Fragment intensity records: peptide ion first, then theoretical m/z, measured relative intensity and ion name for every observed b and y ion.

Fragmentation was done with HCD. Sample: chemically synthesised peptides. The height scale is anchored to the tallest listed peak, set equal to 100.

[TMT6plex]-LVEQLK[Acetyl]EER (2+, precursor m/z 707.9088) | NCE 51
175.1190 94 y1
304.1616 42 y2
343.2543 100 b1
433.2041 4 y3
442.3227 44 b2
571.3653 44 b3
603.3097 3 y4
699.4238 21 b4
716.3937 2 y5
812.5079 4 b5
844.4523 2 y6
973.4949 1 y7
1072.5634 1 y8

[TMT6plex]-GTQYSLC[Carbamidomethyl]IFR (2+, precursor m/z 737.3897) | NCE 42
175.1190 100 y1
287.1917 25 b1
322.1874 23 y2
388.2393 30 b2
435.2714 14 y3
516.2979 91 b3
595.3021 13 y4
679.3613 65 b4
708.3862 11 y5
766.3933 98 b5
795.4182 15 y6
879.4774 39 b6
958.4815 16 y7
1039.5081 24 b7
1086.5400 9 y8
1152.5920 3 b8
1187.5878 5 y9

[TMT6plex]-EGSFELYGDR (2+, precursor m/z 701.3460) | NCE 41
175.1190 100 y1
290.1459 4 y2
347.1674 7 y3
359.2128 21 b1
416.2343 10 b2
503.2663 27 b3
510.2307 9 y4
650.3347 23 b4
779.3773 39 b5
892.4614 7 b6
899.4258 2 y7
1043.4792 4 y9

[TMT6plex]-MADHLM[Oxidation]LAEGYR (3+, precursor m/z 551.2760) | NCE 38
175.1190 14 y1
338.1823 2 y2
342.6705 77 b4^2
361.2107 4 b1
395.2037 20 y3
399.2125 21 b5^2
432.2478 6 b2
472.7302 23 b6^2
524.2463 13 y4
529.2722 5 b7^2
547.2748 100 b3
553.2766 1 y9^2
564.7908 2 b8^2
595.2834 31 y5
684.3337 40 b4
708.3675 31 y6
797.4177 2 b5
855.4029 7 y7
968.4870 1 y8

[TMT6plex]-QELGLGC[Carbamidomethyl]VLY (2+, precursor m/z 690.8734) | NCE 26
182.0812 6 y1
295.1652 29 y2
600.3555 12 b3
657.3769 20 b4
770.4610 31 b5
827.4824 19 b6
987.5131 65 b7
1086.5815 100 b8
1199.6655 9 b9

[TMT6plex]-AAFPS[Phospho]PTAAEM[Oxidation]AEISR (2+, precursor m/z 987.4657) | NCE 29
175.1190 6 y1
262.1510 2 y2
301.2073 17 b1
372.2444 37 b2
375.2350 7 y3
504.2776 2 y4
519.3129 100 b3
575.3148 2 y5
722.3502 3 y6
728.3129 2 y13^2
783.3640 2 b5
851.3928 2 y7
922.4299 4 y8
993.4670 3 y9
1052.5016 2 b8
1123.5387 2 b9
1191.5674 24 y11
1252.5812 2 b10
1455.6185 9 y13